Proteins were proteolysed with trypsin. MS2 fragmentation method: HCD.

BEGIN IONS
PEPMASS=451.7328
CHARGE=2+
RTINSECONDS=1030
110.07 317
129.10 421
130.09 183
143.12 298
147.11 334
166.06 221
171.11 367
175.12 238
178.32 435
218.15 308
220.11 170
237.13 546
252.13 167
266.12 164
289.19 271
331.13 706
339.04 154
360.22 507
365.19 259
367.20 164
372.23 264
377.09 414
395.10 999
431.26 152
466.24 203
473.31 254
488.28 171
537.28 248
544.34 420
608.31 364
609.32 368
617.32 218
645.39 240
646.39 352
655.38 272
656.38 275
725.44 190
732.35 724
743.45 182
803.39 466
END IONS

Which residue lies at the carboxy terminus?
That is arginine (R).

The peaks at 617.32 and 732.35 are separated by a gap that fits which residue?
The step is 115.03; aspartate (D) has residue mass 115.03 and matches it.

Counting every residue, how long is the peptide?
Number of residues: 8.

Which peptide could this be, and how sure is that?
VADELAER 99%

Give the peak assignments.
143.12 (a2+), 171.11 (b2+), 175.12 (y1+), 488.28 (y4+), 617.32 (y5+), 732.35 (y6+), 803.39 (y7+)
Probable second peptide in the scan: VHQTAAPTAIAAAK, charge 3, m/z 450.59; its peaks: 147.11 (y1+), 218.15 (y2+), 237.13 (b2+), 289.19 (y3+), 360.22 (y4+), 365.19 (b3+), 466.24 (b4+), 473.31 (y5+), 537.28 (b5+), 544.34 (y6+), 608.31 (b6+), 645.39 (y7+)